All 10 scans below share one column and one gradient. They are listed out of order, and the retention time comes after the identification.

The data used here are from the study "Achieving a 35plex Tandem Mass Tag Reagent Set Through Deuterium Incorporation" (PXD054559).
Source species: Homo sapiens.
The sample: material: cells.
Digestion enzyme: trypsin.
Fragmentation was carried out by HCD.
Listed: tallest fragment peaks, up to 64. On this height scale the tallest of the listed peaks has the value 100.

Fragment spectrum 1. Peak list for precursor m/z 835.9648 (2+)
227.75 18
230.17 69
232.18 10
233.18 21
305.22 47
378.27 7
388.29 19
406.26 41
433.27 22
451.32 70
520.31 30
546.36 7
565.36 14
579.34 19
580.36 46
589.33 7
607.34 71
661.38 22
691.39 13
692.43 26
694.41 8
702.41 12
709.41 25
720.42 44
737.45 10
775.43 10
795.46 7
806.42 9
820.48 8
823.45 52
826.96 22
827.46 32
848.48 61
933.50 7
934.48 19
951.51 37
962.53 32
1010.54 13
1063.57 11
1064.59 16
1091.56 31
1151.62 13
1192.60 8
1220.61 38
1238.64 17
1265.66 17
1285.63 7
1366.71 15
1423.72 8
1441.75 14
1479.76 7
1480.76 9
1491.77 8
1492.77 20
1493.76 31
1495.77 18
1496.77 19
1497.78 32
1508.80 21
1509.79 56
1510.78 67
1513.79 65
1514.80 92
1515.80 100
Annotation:
451.32 y1
580.36 y2
709.41 y3
823.45 y4
951.51 y5
1064.59 y6
1151.62 y7
1265.66 y8
406.26 b1
520.31 b2
607.34 b3
720.42 b4
848.48 b5
962.53 b6
1091.56 b7
1220.61 b8
691.39 y3-H2O
806.42 y4-NH3
933.50 y5-H2O
934.48 y5-NH3
589.33 b3-H2O
702.41 b4-H2O
378.27 a1
579.34 a3
692.43 a4
820.48 a5
1063.57 a7
826.96 precursor-H2O(2+)
827.46 precursor-NH3(2+)
305.22 intact tag
Likeliest peptide: (tmtpro)-TNSLQNEEK(tmtpro) (very strong, 99%)
tR = 17.0 min

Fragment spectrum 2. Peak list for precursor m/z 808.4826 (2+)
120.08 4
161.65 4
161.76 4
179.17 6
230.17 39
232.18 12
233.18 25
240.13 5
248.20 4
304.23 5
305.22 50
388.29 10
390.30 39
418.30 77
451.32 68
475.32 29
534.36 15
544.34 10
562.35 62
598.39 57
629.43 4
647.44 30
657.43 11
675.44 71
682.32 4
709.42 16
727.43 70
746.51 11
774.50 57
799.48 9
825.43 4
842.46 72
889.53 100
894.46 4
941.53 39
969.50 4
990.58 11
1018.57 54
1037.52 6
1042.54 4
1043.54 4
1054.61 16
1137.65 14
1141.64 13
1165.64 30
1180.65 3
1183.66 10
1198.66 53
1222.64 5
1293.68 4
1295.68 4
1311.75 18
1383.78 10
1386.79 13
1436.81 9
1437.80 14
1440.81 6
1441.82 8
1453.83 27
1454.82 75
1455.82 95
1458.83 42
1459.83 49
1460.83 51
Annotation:
451.32 y1
598.39 y2
727.43 y3
842.46 y4
941.53 y5
1054.61 y6
1141.64 y7
1198.66 y8
418.30 b1
475.32 b2
562.35 b3
675.44 b4
774.50 b5
889.53 b6
1018.57 b7
1165.64 b8
709.42 y3-H2O
825.43 y4-NH3
1180.65 y8-H2O
544.34 b3-H2O
657.43 b4-H2O
390.30 a1
534.36 a3
647.44 a4
746.51 a5
990.58 a7
1137.65 a8
799.48 precursor-H2O(2+)
120.08 F immonium
305.22 intact tag
Likeliest peptide: (tmtpro)-LGSLVDEFK(tmtpro) (very strong, 99%)
tR = 85.4 min

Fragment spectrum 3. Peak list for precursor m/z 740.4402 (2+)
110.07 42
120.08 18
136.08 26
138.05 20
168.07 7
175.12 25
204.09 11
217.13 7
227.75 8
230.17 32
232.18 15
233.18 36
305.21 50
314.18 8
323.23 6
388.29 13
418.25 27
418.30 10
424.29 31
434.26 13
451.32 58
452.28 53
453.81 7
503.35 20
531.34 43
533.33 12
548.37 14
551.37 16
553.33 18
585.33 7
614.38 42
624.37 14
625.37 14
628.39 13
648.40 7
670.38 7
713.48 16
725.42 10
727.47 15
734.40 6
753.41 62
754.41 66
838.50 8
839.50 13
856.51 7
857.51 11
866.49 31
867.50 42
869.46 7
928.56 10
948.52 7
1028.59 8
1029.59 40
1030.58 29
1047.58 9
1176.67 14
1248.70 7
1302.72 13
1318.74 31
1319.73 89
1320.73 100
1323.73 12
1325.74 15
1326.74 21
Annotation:
451.32 y1
614.38 y2
727.47 y3
856.51 y4
1028.59 y6
452.28 b1
553.33 b2
624.37 b3
753.41 b4
866.49 b5
838.50 y4-H2O
424.29 a1
725.42 a4
120.08 F immonium
136.08 Y immonium
305.21 intact tag
Likeliest peptide: (tmtpro)-FTAEIYK(tmtpro) (very strong, 99%)
tR = 54.3 min

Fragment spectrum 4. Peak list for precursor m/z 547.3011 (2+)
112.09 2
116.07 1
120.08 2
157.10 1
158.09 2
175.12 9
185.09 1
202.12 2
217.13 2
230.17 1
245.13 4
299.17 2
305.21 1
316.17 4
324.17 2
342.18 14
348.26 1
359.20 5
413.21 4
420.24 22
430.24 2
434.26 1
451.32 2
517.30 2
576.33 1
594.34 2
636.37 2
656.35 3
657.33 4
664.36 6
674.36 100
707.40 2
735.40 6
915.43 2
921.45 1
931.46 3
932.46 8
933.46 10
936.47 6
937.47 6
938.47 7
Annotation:
175.12 y1
359.20 y3
430.24 y4
674.36 y6
420.24 b1
517.30 b2
664.36 b3
735.40 b4
158.09 y1-NH3
245.13 y2-NH3
342.18 y3-NH3
413.21 y4-NH3
656.35 y6-H2O
657.33 y6-NH3
636.37 a3
707.40 a4
157.10 internal PS-CO
185.09 internal PS
316.17 internal PFA
112.09 R-NH3 immonium
120.08 F immonium
305.21 intact tag
Likeliest peptide: (tmtpro)-DPFAPSR (very strong, 98%)
tR = 24.4 min

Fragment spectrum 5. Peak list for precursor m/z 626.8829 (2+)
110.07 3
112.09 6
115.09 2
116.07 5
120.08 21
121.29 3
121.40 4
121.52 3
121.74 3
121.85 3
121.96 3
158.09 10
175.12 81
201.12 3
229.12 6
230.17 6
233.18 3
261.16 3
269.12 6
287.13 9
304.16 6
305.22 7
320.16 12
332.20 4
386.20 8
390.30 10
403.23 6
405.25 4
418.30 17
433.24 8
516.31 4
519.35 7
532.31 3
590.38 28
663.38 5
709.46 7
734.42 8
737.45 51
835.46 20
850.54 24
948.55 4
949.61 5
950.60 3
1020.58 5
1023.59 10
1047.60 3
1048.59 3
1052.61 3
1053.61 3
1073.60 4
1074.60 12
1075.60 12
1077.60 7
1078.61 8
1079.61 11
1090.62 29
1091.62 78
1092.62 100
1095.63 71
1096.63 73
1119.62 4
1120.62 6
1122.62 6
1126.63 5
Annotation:
175.12 y1
304.16 y2
403.23 y3
516.31 y4
663.38 y5
332.20 y5(2+)
734.42 y6
835.46 y7
418.30 b1
519.35 b2
590.38 b3
737.45 b4
850.54 b5
949.61 b6
158.09 y1-NH3
287.13 y2-NH3
386.20 y3-NH3
390.30 a1
709.46 a4
320.16 internal TAF
433.24 internal TAFI
112.09 R-NH3 immonium
120.08 F immonium
305.22 intact tag
Likeliest peptide: (tmtpro)-ITAFIVER (very strong, 99%)
tR = 64.9 min

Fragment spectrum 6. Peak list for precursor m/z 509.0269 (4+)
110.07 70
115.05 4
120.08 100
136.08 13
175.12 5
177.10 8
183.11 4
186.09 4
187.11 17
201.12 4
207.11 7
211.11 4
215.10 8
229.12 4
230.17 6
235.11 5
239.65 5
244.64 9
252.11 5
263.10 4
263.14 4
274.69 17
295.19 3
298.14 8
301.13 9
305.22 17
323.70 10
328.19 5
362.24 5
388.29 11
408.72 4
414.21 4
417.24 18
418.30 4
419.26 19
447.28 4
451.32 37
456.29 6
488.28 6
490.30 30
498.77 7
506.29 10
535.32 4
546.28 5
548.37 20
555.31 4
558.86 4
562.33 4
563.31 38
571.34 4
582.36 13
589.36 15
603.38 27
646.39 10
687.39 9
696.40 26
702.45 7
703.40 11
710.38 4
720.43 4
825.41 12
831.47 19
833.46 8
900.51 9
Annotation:
451.32 y1
582.36 y2
696.40 y3
833.46 y4
417.24 y4(2+)
498.77 y5(2+)
555.31 y6(2+)
419.26 b1
506.29 b2
563.31 b3
710.38 b4
825.41 b5
408.72 y4-NH3(2+)
488.28 b2-H2O
546.28 b3-NH3
535.32 a3
187.11 internal DV-CO
215.10 internal DV
235.11 internal FD-CO
252.11 internal HN
263.10 internal FD
301.13 internal YH
328.19 internal DVL
414.21 internal LYH
110.07 H immonium
120.08 F immonium
136.08 Y immonium
305.22 intact tag
Likeliest peptide: (tmtpro)-NSGFDVLYHNMK(tmtpro) (very strong, 99%)
tR = 58.1 min

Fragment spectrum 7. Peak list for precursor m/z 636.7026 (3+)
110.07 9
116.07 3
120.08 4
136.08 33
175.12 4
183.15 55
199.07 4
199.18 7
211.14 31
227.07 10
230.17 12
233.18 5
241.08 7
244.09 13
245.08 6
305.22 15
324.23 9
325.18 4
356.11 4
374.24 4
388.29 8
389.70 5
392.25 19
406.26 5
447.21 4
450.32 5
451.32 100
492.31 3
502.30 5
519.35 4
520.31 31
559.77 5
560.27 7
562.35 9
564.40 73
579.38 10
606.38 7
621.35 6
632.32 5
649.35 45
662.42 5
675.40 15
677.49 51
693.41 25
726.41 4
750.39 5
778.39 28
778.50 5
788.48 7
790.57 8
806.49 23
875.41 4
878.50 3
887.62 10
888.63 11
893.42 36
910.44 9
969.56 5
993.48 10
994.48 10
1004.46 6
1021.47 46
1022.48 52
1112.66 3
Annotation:
451.32 y1
564.40 y2
677.49 y3
790.57 y4
887.62 y5
392.25 b1
520.31 b2
649.35 b3
778.39 b4
893.42 b5
1021.47 b6
502.30 b2-H2O
632.32 b3-NH3
875.41 b5-H2O
492.31 a2
621.35 a3
750.39 a4
993.48 a6
183.15 internal PI-CO
211.14 internal PI
227.07 internal ED-H2O
244.09 internal DQ
245.08 internal ED
324.23 internal PII
305.22 intact tag
888.63 y5 isotope
994.48 a6 isotope
1022.48 b6 isotope
Likeliest peptide: (tmtpro)-SQEEDQPIIIK(tmtpro) (very strong, 99%)
tR = 47.4 min

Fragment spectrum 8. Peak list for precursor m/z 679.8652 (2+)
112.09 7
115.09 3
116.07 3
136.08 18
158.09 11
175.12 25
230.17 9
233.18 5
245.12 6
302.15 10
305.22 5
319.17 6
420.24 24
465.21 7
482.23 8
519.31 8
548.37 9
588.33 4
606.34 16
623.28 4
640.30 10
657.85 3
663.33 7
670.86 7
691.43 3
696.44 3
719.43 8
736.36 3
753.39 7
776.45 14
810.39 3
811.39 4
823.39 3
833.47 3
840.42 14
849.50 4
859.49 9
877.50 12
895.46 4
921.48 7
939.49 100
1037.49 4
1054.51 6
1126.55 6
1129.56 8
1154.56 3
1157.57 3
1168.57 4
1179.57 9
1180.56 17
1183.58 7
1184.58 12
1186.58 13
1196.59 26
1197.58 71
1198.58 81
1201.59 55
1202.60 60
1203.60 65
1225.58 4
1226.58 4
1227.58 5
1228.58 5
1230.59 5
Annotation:
175.12 y1
319.17 y3
482.23 y4
640.30 y6
753.39 y7
840.42 y8
939.49 y9
420.24 b1
519.31 b2
606.34 b3
719.43 b4
776.45 b5
877.50 b6
158.09 y1-NH3
245.12 y2-NH3
302.15 y3-NH3
465.21 y4-NH3
623.28 y6-NH3
736.36 y7-NH3
823.39 y8-NH3
921.48 y9-H2O
588.33 b3-H2O
859.49 b6-H2O
691.43 a4
849.50 a6
670.86 precursor-H2O(2+)
112.09 R-NH3 immonium
136.08 Y immonium
305.22 intact tag
Likeliest peptide: (tmtpro)-DVSLGTYGSR (very strong, 99%)
tR = 27.4 min

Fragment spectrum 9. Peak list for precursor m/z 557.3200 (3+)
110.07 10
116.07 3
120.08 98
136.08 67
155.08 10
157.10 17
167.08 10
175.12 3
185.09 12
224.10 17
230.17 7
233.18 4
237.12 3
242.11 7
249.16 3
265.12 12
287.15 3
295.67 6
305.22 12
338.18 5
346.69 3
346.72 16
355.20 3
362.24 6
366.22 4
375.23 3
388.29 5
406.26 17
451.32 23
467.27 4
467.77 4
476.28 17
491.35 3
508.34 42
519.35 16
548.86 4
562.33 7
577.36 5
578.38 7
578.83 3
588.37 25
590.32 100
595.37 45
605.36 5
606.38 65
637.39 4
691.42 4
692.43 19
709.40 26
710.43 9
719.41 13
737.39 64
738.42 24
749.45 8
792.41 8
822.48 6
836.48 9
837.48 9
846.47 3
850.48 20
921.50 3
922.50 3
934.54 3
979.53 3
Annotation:
451.32 y1
508.34 y2
595.37 y3
692.43 y4
346.72 y4(2+)
749.45 y5
375.23 y5(2+)
836.48 y6
467.27 y7(2+)
406.26 b1
519.35 b2
606.38 b3
921.50 b6
577.36 y3-H2O
366.22 y5-H2O(2+)
588.37 b3-H2O
719.41 b4-H2O
491.35 a2
578.38 a3
224.10 internal PSG-H2O
242.11 internal PSG
305.22 intact tag
467.77 y7(2+) isotope
837.48 y6 isotope
922.50 b6 isotope
Likeliest peptide: (tmtpro)-TLSMPSGPSGK(tmtpro) (very strong, 99%)
tR = 40.6 min

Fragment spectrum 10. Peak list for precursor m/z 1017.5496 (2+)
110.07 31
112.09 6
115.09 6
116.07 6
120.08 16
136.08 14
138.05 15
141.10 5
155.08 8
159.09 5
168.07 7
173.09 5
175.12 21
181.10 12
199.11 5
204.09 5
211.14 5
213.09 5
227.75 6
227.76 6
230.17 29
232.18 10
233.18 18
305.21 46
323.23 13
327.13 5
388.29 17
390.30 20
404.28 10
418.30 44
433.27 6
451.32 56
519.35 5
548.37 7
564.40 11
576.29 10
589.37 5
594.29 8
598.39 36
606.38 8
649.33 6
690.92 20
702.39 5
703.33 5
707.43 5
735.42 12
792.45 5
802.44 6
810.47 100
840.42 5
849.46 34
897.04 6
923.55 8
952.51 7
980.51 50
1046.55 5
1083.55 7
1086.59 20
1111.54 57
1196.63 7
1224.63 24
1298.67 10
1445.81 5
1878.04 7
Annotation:
451.32 y1
598.39 y2
810.47 y4
923.55 y5
418.30 b1
519.35 b2
606.38 b3
735.42 b4
849.46 b5
980.51 b6
1111.54 b7
1224.63 b8
792.45 y4-H2O
390.30 a1
707.43 a4
952.51 a6
1083.55 a7
1196.63 a8
211.14 internal IP
213.09 internal PD
120.08 F immonium
305.21 intact tag
Likeliest peptide: (tmtpro)-LTSENMMIPDFK(tmtpro) (very strong, 99%)
tR = 84.5 min